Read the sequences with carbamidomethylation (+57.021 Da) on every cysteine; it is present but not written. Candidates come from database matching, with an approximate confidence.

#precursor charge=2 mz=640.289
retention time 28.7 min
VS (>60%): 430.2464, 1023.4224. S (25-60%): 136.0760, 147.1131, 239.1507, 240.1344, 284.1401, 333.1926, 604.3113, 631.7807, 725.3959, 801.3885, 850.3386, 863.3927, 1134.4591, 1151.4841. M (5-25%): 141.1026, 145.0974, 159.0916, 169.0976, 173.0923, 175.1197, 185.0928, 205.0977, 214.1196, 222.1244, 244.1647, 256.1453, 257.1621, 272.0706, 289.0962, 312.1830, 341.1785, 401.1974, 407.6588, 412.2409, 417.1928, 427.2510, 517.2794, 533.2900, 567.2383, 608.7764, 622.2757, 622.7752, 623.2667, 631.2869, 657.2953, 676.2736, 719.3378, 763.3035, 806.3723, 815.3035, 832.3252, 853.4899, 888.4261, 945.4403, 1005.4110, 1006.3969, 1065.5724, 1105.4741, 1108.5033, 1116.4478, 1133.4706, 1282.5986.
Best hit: KQCGSDSSPWK
Confidence: 99%
Also possible: none in contention
PTMs: only the fixed ones; Theoretical neutral mass: 1278.5663 Da; Protein: Transferrin (692564, O97158); Position in protein: 540-550; Measured neutral mass: 1278.563 Da
Ions assigned: 147.1131: y1, 333.1926: y2, 430.2464: y3, 517.2794: y4, 604.3113: y5, 719.3378: y6, 806.3723: y7, 863.3927: y8, 1023.4224: y9, 1151.4841: y10, 257.1621: b2, 417.1928: b3, 676.2736: b6, 763.3035: b7, 850.3386: b8, 1133.4706: b10, 567.2383: b10++, 1005.4110: y9-H2O, 1006.3969: y9-NH3, 1134.4591: y10-NH3, 239.1507: b2-H2O, 240.1344: b2-NH3, 832.3252: b8-H2O, 1116.4478: b10-NH3, 1105.4741: a10, 631.2869: precursor-H2O++, 631.7807: precursor-NH3++, 185.0928: internal SP, 256.1453: internal PW-CO, 284.1401: internal PW, 289.0962: internal QC, 159.0916: imm W

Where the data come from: The analysed material came from Bombyx mori. The sample: material: whole animal; time: pupa, day 3 post-pupation; stage: pupa. The proteins had been digested by trypsin. Run on Orbitrap Exploris 480, fragmented with HCD.